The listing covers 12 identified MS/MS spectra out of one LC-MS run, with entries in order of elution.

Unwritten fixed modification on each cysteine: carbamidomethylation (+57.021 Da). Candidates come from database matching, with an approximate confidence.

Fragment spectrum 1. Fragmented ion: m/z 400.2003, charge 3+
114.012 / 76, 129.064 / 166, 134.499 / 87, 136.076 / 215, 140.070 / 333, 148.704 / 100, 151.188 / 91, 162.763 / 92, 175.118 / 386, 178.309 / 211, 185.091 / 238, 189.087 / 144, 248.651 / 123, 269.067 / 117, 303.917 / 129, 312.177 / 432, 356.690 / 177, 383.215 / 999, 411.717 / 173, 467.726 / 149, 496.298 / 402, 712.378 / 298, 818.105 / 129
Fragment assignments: [(175.12, "y1"), (312.18, "y2"), (383.22, "y3"), (496.30, "y4"), (248.65, "y4++"), (712.38, "y6"), (356.69, "y6++"), (411.72, "y7-H2O++")]
Potential peptides:
- ETQQSEIAHR (0.99)
Matched intensity: 57%; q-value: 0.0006

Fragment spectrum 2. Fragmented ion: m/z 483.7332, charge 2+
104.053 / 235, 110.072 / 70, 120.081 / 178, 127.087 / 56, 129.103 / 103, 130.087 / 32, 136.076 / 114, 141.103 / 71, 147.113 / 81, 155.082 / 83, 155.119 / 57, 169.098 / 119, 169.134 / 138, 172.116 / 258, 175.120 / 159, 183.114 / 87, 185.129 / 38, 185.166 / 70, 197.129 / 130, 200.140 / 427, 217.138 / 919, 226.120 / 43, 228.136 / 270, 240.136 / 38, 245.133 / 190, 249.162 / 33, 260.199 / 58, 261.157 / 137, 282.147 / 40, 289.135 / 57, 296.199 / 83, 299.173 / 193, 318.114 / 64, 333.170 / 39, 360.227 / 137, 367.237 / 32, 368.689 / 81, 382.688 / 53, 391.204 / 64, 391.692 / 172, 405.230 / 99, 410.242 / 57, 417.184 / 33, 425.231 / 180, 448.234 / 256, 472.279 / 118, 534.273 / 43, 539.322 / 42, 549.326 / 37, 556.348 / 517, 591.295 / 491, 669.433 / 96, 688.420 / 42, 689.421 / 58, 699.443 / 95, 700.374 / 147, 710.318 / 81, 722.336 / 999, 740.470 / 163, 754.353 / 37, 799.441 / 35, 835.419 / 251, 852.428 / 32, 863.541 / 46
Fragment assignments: [(175.12, "y1"), (405.23, "y3"), (534.27, "y4"), (591.30, "y5"), (722.34, "y6"), (835.42, "y7"), (245.13, "b2"), (289.14, "y2-NH3"), (217.14, "a2"), (318.11, "int. MGE"), (417.18, "int. MGEV"), (104.05, "Imm-M")]
Potential peptides:
- MLMGEVMR (0.99)
Matched intensity: 39%; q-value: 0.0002
Likely also present: NLAIPVVNK [z=2] - y1 147.11, b2 228.14, y2 261.16, b3 299.17, y3 360.23, y5 556.35, y6 669.43, y7 740.47

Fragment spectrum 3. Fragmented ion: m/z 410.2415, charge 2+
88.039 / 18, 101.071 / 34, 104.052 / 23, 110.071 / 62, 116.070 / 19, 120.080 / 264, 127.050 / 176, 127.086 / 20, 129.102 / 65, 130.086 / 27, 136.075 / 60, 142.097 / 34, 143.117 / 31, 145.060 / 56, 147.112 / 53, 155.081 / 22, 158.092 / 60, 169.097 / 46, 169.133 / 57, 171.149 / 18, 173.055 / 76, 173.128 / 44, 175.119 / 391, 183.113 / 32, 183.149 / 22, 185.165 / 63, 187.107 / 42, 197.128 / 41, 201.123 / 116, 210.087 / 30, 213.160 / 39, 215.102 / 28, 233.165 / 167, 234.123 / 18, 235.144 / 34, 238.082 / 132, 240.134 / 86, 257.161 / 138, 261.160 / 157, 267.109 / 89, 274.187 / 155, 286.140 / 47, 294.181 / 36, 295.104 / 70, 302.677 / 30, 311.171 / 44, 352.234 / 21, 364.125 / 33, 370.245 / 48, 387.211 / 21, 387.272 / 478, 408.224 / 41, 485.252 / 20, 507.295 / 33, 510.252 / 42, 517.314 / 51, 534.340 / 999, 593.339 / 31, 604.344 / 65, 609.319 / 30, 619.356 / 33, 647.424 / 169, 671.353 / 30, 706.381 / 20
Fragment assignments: [(175.12, "y1"), (274.19, "y2"), (387.27, "y3"), (534.34, "y4"), (647.42, "y5"), (173.06, "b2"), (286.14, "b3"), (158.09, "y1-NH3"), (257.16, "y2-NH3"), (370.25, "y3-NH3"), (517.31, "y4-NH3"), (145.06, "a2"), (185.17, "int. LV-CO"), (213.16, "int. LV"), (233.17, "int. IF-CO"), (261.16, "int. IF"), (88.04, "Imm-D"), (120.08, "Imm-F")]
Potential peptides:
- GDIFLVR (0.90)
- GDLFIVR (0.05)
The I/L forms fit the peaks equally well.
Matched intensity: 62%

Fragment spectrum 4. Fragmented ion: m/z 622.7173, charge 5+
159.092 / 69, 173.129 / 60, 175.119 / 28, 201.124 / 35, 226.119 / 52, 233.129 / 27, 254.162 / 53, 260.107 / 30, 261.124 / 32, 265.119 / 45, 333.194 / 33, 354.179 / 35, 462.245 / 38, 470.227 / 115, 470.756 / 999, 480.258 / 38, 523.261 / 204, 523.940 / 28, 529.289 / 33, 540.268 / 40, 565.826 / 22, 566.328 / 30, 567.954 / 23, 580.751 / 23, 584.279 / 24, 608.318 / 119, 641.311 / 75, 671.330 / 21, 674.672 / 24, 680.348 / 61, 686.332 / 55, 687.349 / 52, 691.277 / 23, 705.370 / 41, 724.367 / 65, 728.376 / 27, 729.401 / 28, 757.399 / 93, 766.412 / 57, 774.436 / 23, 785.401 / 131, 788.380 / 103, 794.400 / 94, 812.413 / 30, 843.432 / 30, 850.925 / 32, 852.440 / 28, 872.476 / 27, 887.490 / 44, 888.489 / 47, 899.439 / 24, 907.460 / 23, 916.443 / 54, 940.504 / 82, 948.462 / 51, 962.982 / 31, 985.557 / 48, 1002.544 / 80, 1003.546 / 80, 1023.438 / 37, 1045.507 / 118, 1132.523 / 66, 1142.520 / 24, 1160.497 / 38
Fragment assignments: [(333.19, "y2"), (687.35, "y5"), (940.50, "y7"), (470.76, "y7++"), (705.37, "y12++"), (850.93, "b15++"), (462.25, "y7-NH3++"), (354.18, "int. PQQ"), (470.23, "int. PTGVD"), (480.26, "int. PRPE"), (608.32, "int. PRPEQ"), (794.40, "int. PRPEQW"), (159.09, "Imm-W")]
Potential peptides:
- MPQQSVLLLHACAHNPTGVDPRPEQWK (0.90)
Matched intensity: 42%; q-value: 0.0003

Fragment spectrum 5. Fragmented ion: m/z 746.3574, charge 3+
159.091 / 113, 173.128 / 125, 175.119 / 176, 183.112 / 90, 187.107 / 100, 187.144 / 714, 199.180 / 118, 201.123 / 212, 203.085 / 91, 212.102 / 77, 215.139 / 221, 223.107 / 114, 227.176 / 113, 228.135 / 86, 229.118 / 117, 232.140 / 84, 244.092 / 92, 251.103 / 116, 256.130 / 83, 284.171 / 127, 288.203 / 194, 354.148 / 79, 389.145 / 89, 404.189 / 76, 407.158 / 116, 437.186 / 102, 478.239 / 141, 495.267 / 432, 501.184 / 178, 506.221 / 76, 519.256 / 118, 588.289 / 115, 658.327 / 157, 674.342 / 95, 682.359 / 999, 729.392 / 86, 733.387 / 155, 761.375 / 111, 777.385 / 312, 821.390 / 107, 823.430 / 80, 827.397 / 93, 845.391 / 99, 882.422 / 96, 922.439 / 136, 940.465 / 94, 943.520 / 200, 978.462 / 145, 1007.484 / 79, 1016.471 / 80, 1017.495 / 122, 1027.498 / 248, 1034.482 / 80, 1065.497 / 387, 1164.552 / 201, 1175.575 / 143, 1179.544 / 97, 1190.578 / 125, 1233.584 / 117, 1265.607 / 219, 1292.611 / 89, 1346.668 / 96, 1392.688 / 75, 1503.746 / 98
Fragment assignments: [(175.12, "y1"), (288.20, "y2"), (827.40, "y7"), (1027.50, "y9"), (1190.58, "y10"), (1392.69, "y12"), (761.38, "y13++"), (882.42, "y16++"), (203.09, "b2"), (588.29, "b6"), (845.39, "b9")]
Potential peptides:
- MAASLNAGETTYSLEHASDLR (0.90)
Matched intensity: 14%; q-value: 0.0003
Likely also present: TLGGEKFPLIEQTYYPNHK [z=3] - b2 215.14, y2 284.17, y4 495.27, b7 733.39, y6 821.39, y7 922.44, b9 943.52, y9 1179.54

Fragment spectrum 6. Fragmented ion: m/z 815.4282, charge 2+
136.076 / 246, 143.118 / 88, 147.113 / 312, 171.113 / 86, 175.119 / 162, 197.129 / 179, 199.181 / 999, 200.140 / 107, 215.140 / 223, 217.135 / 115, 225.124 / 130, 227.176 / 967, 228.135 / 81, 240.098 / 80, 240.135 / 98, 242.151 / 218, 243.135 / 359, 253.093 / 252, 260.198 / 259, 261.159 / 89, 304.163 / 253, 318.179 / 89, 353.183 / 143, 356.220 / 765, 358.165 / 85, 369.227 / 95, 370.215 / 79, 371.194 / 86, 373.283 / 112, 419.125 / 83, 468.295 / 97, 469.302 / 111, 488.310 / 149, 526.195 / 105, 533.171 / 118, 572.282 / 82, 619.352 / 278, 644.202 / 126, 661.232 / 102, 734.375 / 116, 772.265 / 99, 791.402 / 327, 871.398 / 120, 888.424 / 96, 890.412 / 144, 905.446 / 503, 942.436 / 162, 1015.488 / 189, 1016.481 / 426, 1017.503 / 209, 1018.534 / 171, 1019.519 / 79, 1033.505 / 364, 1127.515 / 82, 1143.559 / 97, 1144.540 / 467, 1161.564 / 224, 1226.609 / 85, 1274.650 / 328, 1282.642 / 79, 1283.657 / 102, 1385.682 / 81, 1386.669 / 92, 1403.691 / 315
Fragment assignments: [(147.11, "y1"), (260.20, "y2"), (373.28, "y3"), (488.31, "y4"), (619.35, "y5"), (734.38, "y6"), (791.40, "y7"), (905.45, "y8"), (1033.51, "y9"), (1161.56, "y10"), (1274.65, "y11"), (1403.69, "y12"), (227.18, "b2"), (356.22, "b3"), (469.30, "b4"), (888.42, "y8-NH3"), (1015.49, "y9-H2O"), (1016.48, "y9-NH3"), (1143.56, "y10-H2O"), (1144.54, "y10-NH3"), (572.28, "y10-H2O++"), (1385.68, "y12-H2O"), (1386.67, "y12-NH3"), (199.18, "a2"), (215.14, "int. LE-CO"), (225.12, "int. LE-H2O"), (242.15, "int. LQ"), (243.14, "int. LE"), (353.18, "int. ELQ-H2O"), (371.19, "int. ELQ"), (419.13, "int. GDMD")]
Potential peptides:
- ILELQQNGDMDILK (0.99)
Matched intensity: 69%; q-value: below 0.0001

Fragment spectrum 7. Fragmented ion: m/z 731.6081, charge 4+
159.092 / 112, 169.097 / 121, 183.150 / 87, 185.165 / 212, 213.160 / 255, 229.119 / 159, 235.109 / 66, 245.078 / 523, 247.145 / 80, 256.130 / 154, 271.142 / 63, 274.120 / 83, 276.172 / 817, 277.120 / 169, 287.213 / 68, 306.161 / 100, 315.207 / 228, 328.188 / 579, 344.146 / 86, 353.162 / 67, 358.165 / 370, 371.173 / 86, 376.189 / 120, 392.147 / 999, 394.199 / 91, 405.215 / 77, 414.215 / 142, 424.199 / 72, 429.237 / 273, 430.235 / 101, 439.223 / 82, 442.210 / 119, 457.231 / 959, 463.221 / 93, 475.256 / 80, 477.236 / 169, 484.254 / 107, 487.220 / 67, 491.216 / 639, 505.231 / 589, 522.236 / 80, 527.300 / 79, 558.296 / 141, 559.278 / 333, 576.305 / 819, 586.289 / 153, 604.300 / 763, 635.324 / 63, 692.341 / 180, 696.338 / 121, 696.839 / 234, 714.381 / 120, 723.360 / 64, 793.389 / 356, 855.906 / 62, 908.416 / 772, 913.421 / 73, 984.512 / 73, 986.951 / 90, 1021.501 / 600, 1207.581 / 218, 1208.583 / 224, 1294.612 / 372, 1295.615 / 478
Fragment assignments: [(984.51, "y8"), (635.32, "y11++"), (855.91, "y14++"), (913.42, "y15++"), (986.95, "y16++"), (271.14, "b3"), (484.25, "b5")]
Potential peptides:
- NGVNVISGPIFDYDYDGLHDTQDKIK (0.90)
Matched intensity: 3%; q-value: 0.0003
Likely also present: APSWIDTGLSEMR [z=2] - b2 169.10, b3 256.13, y2 306.16, b4 442.21, y4 522.24, y6 692.34, y7 793.39, y8 908.42, y9 1021.50, y10 1207.58, y11 1294.61

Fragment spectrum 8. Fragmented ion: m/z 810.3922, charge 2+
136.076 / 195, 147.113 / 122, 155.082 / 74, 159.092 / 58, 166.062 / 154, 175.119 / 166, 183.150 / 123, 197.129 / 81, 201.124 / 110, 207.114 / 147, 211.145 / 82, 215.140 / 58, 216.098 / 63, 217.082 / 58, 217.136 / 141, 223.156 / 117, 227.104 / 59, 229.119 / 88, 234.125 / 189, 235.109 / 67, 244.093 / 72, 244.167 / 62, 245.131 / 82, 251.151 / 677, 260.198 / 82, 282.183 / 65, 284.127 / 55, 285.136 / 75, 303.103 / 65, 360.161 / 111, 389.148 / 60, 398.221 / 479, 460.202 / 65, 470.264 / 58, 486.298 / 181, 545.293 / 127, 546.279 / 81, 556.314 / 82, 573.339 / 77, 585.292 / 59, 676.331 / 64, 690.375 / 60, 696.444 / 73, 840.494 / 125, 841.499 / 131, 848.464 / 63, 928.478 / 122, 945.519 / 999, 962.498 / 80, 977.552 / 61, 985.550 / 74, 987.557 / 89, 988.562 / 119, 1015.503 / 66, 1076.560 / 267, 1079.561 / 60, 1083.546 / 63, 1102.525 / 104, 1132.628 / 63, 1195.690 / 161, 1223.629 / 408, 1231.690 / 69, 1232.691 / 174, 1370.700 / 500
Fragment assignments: [(147.11, "y1"), (260.20, "y2"), (486.30, "y4"), (962.50, "y9"), (303.10, "b2")]
Potential peptides:
- [Acetyl]-MEANGLGSQGFPELK (0.90)
Matched intensity: 6%; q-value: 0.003
Likely also present: LDCPFFGSPIPTLR [z=2] - y1 175.12, b2 229.12, b3 389.15, y6 696.44, y8 840.49, y11 1231.69

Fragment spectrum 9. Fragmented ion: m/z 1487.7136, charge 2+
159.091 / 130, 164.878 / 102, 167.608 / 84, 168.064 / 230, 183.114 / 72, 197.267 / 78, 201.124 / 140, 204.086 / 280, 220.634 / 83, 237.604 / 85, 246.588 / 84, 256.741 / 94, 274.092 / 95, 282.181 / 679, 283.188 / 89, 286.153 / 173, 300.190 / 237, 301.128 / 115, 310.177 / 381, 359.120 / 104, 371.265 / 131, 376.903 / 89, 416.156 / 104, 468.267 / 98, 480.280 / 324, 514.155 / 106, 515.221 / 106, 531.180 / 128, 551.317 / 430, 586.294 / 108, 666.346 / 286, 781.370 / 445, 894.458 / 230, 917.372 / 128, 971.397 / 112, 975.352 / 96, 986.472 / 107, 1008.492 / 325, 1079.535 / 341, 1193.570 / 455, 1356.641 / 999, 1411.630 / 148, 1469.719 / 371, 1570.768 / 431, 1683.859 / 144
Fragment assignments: [(310.18, "y2"), (480.28, "y4"), (551.32, "y5"), (666.35, "y6"), (781.37, "y7"), (894.46, "y8"), (1008.49, "y9"), (1079.54, "y10"), (1193.57, "y11"), (1356.64, "y12"), (1469.72, "y13"), (1570.77, "y14"), (1683.86, "y15"), (201.12, "b2"), (300.19, "b3"), (183.11, "b2-H2O"), (282.18, "b3-H2O"), (286.15, "int. VW"), (301.13, "int. WN"), (359.12, "int. DDAG"), (416.16, "int. WND"), (515.22, "int. VWND"), (531.18, "int. WNDD"), (159.09, "Imm-W")]
Potential peptides:
- ISVVWNDDSSSTLTIYNANIDDAGIYK (0.90)
Matched intensity: 75%; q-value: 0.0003

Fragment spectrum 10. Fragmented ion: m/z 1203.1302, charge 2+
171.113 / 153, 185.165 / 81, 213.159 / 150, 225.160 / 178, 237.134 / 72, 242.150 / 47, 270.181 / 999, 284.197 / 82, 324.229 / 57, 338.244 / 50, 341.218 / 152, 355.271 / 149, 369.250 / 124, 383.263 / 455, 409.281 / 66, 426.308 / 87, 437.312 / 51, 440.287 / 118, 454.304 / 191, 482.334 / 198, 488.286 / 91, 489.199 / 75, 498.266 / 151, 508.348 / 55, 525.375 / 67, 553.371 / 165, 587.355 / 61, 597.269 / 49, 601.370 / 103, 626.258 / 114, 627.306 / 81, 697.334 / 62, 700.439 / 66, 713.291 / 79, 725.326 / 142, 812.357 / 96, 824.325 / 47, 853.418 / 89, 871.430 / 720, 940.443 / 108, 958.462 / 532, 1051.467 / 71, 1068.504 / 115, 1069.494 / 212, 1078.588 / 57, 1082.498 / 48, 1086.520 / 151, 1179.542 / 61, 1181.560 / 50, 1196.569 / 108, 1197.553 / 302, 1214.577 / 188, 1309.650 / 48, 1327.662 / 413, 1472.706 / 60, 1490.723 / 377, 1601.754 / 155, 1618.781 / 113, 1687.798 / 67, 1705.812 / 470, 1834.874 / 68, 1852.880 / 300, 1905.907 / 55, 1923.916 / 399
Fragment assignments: [(498.27, "y4"), (627.31, "y5"), (871.43, "y7"), (958.46, "y8"), (1086.52, "y9"), (1214.58, "y10"), (1327.66, "y11"), (1490.72, "y12"), (1618.78, "y13"), (1705.81, "y14"), (853.42, "y14++"), (1852.88, "y15"), (1923.92, "y16"), (171.11, "b2"), (270.18, "b3"), (383.26, "b4"), (482.33, "b5"), (553.37, "b6"), (700.44, "b7"), (1078.59, "b10"), (940.44, "y8-H2O"), (1068.50, "y9-H2O"), (1069.49, "y9-NH3"), (1196.57, "y10-H2O"), (1197.55, "y10-NH3"), (1309.65, "y11-H2O"), (1472.71, "y12-H2O"), (1601.75, "y13-NH3"), (1687.80, "y14-H2O"), (1834.87, "y15-H2O"), (1905.91, "y16-H2O"), (355.27, "a4"), (525.38, "a6"), (185.17, "int. LV-CO"), (213.16, "int. LV"), (237.13, "int. HV"), (242.15, "int. LQ"), (284.20, "int. LVA"), (489.20, "int. PFED"), (626.26, "int. PFEDH"), (725.33, "int. PFEDHV")]
Potential peptides:
- GLVLVAFSQYLQQSPFEDHVK (0.99)
Matched intensity: 81%; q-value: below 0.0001

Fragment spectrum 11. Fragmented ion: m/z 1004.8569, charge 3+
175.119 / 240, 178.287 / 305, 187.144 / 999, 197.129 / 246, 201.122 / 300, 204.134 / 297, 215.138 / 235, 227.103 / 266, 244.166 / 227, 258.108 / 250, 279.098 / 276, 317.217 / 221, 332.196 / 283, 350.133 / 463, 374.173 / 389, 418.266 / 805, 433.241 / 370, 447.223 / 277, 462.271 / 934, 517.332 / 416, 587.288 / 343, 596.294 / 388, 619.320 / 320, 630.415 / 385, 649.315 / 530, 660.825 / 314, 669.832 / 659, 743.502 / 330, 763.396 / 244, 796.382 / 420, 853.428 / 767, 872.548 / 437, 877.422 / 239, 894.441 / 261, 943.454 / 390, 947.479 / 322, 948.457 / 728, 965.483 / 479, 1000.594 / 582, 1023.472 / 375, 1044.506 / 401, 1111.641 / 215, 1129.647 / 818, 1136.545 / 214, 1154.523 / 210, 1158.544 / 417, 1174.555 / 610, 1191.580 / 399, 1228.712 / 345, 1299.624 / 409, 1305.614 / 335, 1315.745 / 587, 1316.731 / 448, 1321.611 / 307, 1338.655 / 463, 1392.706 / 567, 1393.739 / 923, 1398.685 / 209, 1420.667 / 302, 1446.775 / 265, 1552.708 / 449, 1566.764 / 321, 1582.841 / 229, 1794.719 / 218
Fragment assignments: [(317.22, "y3"), (418.27, "y4"), (517.33, "y5"), (630.42, "y6"), (743.50, "y7"), (872.55, "y8"), (1000.59, "y9"), (1129.65, "y10"), (1228.71, "y11"), (1315.75, "y12"), (1446.78, "y13"), (894.44, "b8"), (965.48, "b9"), (1191.58, "b11"), (596.29, "b11++"), (1338.66, "b12"), (669.83, "b12++"), (1566.76, "b14"), (201.12, "y4-NH3++"), (1111.64, "y10-H2O"), (877.42, "b8-NH3"), (947.48, "b9-H2O"), (948.46, "b9-NH3"), (1044.51, "b10-H2O"), (1174.56, "b11-NH3"), (587.29, "b11-H2O++"), (1321.61, "b12-NH3"), (660.83, "b12-H2O++"), (1420.67, "b13-NH3"), (227.10, "int. PE"), (258.11, "int. EQ"), (374.17, "int. PEF"), (619.32, "int. PIHAEA")]
Potential peptides:
- QFAPIHAEAPEFVEMSVEQEILVTGIK (0.99)
Matched intensity: 52%; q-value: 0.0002

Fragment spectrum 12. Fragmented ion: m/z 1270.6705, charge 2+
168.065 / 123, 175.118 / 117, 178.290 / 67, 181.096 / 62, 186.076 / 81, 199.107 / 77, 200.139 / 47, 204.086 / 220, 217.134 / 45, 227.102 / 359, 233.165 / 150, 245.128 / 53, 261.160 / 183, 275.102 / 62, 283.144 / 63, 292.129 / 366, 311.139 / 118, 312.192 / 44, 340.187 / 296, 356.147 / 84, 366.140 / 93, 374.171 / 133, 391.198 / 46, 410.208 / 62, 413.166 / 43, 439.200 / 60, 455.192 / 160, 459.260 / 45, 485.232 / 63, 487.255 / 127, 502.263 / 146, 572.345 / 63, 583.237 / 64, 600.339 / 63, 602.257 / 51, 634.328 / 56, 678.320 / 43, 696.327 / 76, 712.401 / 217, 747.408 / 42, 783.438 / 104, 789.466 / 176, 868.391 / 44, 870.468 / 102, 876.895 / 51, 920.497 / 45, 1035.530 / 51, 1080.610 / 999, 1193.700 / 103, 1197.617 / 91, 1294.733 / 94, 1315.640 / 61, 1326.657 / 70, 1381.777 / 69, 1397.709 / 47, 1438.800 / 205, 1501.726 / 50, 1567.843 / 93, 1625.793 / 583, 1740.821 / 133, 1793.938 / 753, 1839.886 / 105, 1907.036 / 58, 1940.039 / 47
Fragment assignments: [(175.12, "y1"), (502.26, "y4"), (712.40, "y6"), (783.44, "y7"), (870.47, "y8"), (1080.61, "y10"), (1193.70, "y11"), (1294.73, "y12"), (1381.78, "y13"), (1438.80, "y14"), (1567.84, "y15"), (1793.94, "y17"), (1907.04, "y18"), (261.16, "b2"), (634.33, "b5"), (747.41, "b6"), (485.23, "y4-NH3"), (233.17, "a2"), (181.10, "int. PT-H2O"), (199.11, "int. PT"), (217.13, "int. FP-CO"), (227.10, "int. PE"), (245.13, "int. FP"), (312.19, "int. TIP"), (340.19, "int. PEL"), (356.15, "int. PEE"), (374.17, "int. FPE"), (413.17, "int. PEEG"), (487.26, "int. LFPE")]
Potential peptides:
- FLFPELPEEGSTIPLSAPLPTER (0.99)
Matched intensity: 58%; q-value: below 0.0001

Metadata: Sample organism: Zalophus californianus. Post-mortem CSF (100 µg protein) lysed in SDS/TEAB, reduced with DTT, alkylated with chloroacetamide, S-Trap trypsin digestion, C18 cleanup; nano-LC C18 65 min gradient on Orbitrap Fusion Lumos, positive mode, DDA with HCD. Conditions of this sample: material: cerebrospinal fluid; setting: stranded animals in rehabilitation, collected post-mortem. Protease for the digest: trypsin. Instrument = Orbitrap Fusion Lumos.